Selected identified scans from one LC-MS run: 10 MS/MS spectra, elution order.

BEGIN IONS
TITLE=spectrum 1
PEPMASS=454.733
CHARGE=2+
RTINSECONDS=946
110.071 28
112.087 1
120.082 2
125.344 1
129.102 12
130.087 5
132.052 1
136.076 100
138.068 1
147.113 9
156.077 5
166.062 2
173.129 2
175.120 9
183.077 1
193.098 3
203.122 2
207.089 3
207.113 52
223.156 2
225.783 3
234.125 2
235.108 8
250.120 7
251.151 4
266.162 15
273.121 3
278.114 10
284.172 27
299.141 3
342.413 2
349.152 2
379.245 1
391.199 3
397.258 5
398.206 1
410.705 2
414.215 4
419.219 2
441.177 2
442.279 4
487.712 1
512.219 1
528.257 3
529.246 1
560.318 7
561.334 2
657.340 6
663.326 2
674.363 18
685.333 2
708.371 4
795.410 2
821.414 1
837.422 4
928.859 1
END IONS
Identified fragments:
147.113 y1
284.172 y2
397.258 y3
560.318 y4
674.363 y5
837.422 y6
419.219 y6²⁺
235.108 b2
349.152 b3
512.219 b4
129.102 y1-H2O
130.087 y1-NH3
266.162 y2-H2O
379.245 y3-H2O
657.340 y5-NH3
410.705 y6-NH3²⁺
207.113 a2
223.156 internal-IH-CO
250.120 internal-YN-CO
251.151 internal-IH
278.114 internal-YN
391.199 internal-NYI
414.215 internal-YIH
441.177 internal-YNY
528.257 internal-NYIH
110.071 immonium H
136.076 immonium Y
Putative IDs: {"AYNYIHK": 0.99}
Modifications: none | Chemical formula: C43H61N11O11 | Matched intensity: 83% | Measured neutral mass: 907.451 Da

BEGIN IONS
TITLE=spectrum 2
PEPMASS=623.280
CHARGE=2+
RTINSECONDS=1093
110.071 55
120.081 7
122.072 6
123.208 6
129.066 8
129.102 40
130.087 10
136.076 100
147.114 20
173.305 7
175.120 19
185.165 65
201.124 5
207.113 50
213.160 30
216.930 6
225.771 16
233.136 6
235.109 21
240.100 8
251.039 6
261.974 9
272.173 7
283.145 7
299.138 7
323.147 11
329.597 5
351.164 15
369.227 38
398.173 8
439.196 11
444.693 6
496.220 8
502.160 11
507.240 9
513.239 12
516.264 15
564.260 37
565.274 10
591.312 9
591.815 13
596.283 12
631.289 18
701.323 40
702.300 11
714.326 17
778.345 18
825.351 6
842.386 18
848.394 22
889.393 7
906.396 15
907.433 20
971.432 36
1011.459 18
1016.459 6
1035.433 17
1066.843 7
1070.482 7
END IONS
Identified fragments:
147.114 y1
507.240 y5
564.260 y6
701.323 y7
351.164 y7²⁺
848.394 y8
1011.459 y9
235.109 b2
398.173 b3
129.102 y1-H2O
130.087 y1-NH3
207.113 a2
110.071 immonium H
120.081 immonium F
136.076 immonium Y
Putative IDs: {"AYYFHGSSGEK": 0.99}
Modifications: none | Chemical formula: C57H76N14O18 | Matched intensity: 44% | Measured neutral mass: 1244.545 Da

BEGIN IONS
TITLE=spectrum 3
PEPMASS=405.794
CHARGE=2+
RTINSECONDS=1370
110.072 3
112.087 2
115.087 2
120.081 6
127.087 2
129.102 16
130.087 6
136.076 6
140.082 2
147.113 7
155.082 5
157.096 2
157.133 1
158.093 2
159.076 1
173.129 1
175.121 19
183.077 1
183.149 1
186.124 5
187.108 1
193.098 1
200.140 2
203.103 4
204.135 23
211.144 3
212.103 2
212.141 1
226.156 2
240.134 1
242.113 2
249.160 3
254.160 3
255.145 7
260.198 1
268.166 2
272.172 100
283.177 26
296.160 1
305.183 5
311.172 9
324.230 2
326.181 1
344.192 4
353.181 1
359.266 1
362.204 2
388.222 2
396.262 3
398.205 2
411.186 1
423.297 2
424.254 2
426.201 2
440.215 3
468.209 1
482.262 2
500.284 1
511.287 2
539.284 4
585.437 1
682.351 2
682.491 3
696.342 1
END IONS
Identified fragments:
147.113 y1
260.198 y2
359.266 y3
585.437 y5
682.491 y6
226.156 b2
129.102 y1-H2O
130.087 y1-NH3
324.230 b6-NH3²⁺
Putative IDs: {"KPLIVLK": 0.85, "anything else": 0.15}
Modifications: none | Chemical formula: C40H75N9O8 | Matched intensity: 12% | Measured neutral mass: 809.573 Da

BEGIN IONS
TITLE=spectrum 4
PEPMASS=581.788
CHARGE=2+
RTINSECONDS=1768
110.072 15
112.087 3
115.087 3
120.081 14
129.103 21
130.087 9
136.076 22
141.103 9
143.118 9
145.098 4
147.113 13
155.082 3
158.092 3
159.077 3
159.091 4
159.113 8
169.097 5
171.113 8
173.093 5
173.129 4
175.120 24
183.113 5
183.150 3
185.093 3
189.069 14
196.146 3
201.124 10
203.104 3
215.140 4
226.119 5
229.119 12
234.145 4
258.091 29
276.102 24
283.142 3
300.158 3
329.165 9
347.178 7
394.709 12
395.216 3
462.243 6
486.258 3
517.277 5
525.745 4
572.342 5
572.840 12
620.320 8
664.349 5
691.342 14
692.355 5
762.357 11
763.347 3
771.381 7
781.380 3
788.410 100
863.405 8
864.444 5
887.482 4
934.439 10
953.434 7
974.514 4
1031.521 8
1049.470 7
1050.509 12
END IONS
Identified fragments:
175.120 y1
620.320 y5
788.410 y7
394.709 y7²⁺
887.482 y8
974.514 y9
189.069 b2
276.102 b3
158.092 y1-NH3
771.381 y7-NH3
258.091 b3-H2O
141.103 internal-PA-CO
169.097 internal-PA
173.129 internal-SI-CO
183.113 internal-SI-H2O
201.124 internal-SI
283.142 internal-PAN
112.087 immonium R-NH3
Putative IDs: {"MGSVPANSIMR": 0.99}
Modifications: none | Chemical formula: C47H83N15O15S2 | Matched intensity: 45% | Measured neutral mass: 1161.561 Da

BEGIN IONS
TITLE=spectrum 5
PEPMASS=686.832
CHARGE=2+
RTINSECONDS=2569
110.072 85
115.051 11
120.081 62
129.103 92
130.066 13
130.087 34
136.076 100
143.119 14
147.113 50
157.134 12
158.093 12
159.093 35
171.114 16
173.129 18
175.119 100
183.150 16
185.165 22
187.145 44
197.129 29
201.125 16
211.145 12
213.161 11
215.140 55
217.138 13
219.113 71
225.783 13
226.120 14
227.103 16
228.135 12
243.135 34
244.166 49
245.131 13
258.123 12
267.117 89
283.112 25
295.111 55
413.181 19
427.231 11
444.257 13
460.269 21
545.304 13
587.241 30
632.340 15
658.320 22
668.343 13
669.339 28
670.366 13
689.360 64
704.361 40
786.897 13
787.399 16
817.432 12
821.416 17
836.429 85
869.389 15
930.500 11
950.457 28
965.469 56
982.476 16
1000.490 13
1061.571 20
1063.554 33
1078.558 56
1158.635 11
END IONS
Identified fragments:
175.119 y1
444.257 y4
545.304 y5
632.340 y6
689.360 y7
836.429 y8
965.469 y9
1078.558 y10
295.111 b2
158.093 y1-NH3
427.231 y4-NH3
267.117 a2
120.081 immonium F
136.076 immonium Y
Putative IDs: {"YMLEFGSTPTAR": 0.99}
Modifications: none | Chemical formula: C61H93N15O19S | Matched intensity: 37% | Measured neutral mass: 1371.649 Da

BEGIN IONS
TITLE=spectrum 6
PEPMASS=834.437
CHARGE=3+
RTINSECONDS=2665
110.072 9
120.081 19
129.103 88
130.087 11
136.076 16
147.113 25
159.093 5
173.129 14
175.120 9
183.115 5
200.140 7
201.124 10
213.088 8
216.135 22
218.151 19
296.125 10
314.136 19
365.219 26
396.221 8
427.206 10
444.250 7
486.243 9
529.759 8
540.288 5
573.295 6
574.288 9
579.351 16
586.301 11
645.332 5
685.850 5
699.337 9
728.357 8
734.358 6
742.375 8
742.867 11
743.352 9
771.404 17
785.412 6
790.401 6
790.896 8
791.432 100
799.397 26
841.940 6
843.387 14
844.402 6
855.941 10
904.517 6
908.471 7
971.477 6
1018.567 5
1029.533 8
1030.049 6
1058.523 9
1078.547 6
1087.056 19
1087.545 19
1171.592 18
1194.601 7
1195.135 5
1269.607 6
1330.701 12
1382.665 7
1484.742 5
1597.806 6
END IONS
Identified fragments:
147.113 y1
218.151 y2
365.219 y3
183.115 y3²⁺
579.351 y5
791.432 y7
396.221 y7²⁺
904.517 y8
1018.567 y9
1330.701 y12
908.471 y16²⁺
1029.533 y18²⁺
1087.056 y19²⁺
1194.601 y21²⁺
201.124 b2
444.250 b4
573.295 b5
1171.592 b10
586.301 b10²⁺
742.375 b13²⁺
1597.806 b14
799.397 b14²⁺
855.941 b15²⁺
129.103 y1-H2O
130.087 y1-NH3
200.140 y2-H2O
1078.547 y19-NH3²⁺
790.401 b14-H2O²⁺
173.129 a2
213.088 internal-DP
216.135 internal-SK
296.125 internal-DPT-H2O
314.136 internal-DPT
574.288 internal-PDTIF
120.081 immonium F
790.896 b14-H2O²⁺ 13C
Putative IDs: {"ISKDEIVRDDPTNNIPDTIFAK": 0.99}
Modifications: none | Chemical formula: C109H177N29O38 | Matched intensity: 71% | Measured neutral mass: 2500.289 Da

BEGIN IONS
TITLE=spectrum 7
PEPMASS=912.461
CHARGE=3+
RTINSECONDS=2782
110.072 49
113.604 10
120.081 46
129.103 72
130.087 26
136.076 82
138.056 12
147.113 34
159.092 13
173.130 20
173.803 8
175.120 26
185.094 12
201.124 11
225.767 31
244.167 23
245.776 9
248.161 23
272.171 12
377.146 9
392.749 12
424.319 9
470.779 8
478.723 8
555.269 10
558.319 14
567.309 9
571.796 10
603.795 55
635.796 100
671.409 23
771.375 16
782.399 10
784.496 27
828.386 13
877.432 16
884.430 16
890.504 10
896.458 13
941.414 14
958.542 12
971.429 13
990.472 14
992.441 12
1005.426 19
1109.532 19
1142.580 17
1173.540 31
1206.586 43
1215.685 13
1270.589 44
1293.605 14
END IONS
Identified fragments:
147.113 y1
248.161 y2
567.309 y5
771.375 y7
1005.426 y9
1173.540 y11
1270.589 y12
635.796 y12²⁺
558.319 b6
671.409 b7
784.496 b8
392.749 b8²⁺
958.542 b10
1215.685 b13
129.103 y1-H2O
130.087 y1-NH3
1109.532 y11-CH4SO
1206.586 y12-CH4SO
603.795 y12-CH4SO²⁺
470.779 b10-H2O²⁺
173.130 internal-IS-CO
185.094 internal-SP
201.124 internal-IS
136.076 immonium Y
Putative IDs: {"KGSSVVLISSISGYSPPASM[Oxidation]GM[Oxidation]YGVTK": 0.90}
Modifications: oxidation on M20 and oxidation on M22 | Chemical formula: C119H195N29O40S2 | Matched intensity: 62% | Measured neutral mass: 2734.361 Da

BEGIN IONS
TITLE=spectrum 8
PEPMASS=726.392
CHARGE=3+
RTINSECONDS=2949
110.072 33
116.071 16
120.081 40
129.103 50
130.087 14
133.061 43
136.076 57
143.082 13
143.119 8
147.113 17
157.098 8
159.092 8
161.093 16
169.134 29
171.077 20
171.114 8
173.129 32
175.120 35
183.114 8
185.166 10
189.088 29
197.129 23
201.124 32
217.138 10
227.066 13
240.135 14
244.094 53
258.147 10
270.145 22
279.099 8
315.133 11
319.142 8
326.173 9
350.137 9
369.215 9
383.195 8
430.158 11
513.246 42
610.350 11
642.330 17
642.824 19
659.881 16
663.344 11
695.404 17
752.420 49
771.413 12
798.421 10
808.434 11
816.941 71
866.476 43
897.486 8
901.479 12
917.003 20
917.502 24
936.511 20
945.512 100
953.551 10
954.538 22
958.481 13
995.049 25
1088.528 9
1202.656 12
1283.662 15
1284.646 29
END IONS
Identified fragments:
175.120 y1
663.344 y5
610.350 y10²⁺
659.881 y11²⁺
695.404 y12²⁺
752.420 y13²⁺
816.941 y14²⁺
866.476 y15²⁺
917.003 y16²⁺
945.512 y17²⁺
995.049 y18²⁺
189.088 b2
958.481 b10
1202.656 y10-NH3
808.434 y14-NH3²⁺
936.511 y17-H2O²⁺
171.077 b2-H2O
270.145 b3-H2O
161.093 a2
129.103 internal-VG-CO
143.119 internal-AV-CO
157.098 internal-VG
169.134 internal-PV-CO
171.114 internal-AV
173.129 internal-TV-CO
183.114 internal-TV-H2O
197.129 internal-PV
201.124 internal-TV
240.135 internal-TVG-H2O
244.094 internal-EN
258.147 internal-TVG
315.133 internal-ENA
136.076 immonium Y
917.502 y16²⁺ 13C
Putative IDs: {"STVGTVENAVTTVVRPVYER": 0.99}
Modifications: none | Chemical formula: C94H157N27O32 | Matched intensity: 65% | Measured neutral mass: 2176.154 Da

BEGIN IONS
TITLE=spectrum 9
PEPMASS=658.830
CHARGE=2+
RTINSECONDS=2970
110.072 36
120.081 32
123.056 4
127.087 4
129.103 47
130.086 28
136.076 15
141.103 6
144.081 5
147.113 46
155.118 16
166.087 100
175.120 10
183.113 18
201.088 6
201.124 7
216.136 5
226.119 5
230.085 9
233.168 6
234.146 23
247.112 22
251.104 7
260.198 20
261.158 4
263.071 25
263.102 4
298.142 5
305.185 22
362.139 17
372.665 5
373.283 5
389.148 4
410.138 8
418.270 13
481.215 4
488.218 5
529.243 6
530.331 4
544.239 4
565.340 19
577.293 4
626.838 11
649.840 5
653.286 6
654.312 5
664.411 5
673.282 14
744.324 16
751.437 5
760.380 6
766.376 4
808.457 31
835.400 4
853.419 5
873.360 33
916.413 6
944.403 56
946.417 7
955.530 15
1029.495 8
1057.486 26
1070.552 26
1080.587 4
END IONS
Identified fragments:
147.113 y1
234.146 y2
305.185 y3
418.270 y4
565.340 y5
664.411 y6
751.437 y7
808.457 y8
955.530 y9
1070.552 y10
247.112 b2
362.139 b3
129.103 y1-H2O
130.086 y1-NH3
216.136 y2-H2O
183.113 b2-CH4SO
298.142 b3-CH4SO
835.400 b8-CH4SO
626.838 precursor-CH4SO²⁺
410.138 internal-M[Oxidation]DF
120.081 immonium F
Putative IDs: {"VM[Oxidation]DFGSVFLASK": 0.99}
Modifications: oxidation on M2 | Chemical formula: C60H93N13O18S | Matched intensity: 43% | Measured neutral mass: 1315.645 Da

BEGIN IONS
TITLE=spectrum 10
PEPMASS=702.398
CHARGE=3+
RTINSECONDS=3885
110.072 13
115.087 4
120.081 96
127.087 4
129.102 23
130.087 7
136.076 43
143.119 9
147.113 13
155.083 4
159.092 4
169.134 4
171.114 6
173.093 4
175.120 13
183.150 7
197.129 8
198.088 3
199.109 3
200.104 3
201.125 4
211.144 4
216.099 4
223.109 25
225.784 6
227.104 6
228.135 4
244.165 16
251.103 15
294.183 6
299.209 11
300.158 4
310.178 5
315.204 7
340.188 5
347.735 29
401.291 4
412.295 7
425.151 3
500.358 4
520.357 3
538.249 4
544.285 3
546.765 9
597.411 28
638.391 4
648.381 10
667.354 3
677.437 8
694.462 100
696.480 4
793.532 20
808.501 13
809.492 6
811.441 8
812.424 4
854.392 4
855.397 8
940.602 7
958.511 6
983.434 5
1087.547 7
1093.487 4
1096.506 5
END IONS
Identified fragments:
147.113 y1
244.165 y2
315.204 y3
648.381 y6
811.441 y7
958.511 y8
1087.547 y9
544.285 y9²⁺
299.209 b3
412.295 b4
638.391 b6
808.501 b8
129.102 y1-H2O
130.087 y1-NH3
300.158 internal-ELG
340.188 internal-LPE
120.081 immonium F
136.076 immonium Y
Putative IDs: {"KLGLPELGPIEFYGYIAPK": 0.99}
Modifications: none | Chemical formula: C103H157N21O26 | Matched intensity: 40% | Measured neutral mass: 2104.172 Da
Probably co-isolated: SYIGM[Oxidation]GYYNTFVPPVILR [z=3] - y1 175.120, b2 251.103, y3 401.291, y4 500.358, y5 597.411, y6 694.462, y7 793.532, y8 940.602

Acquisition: Cleavage enzyme: trypsin. Fragmentation by HCD.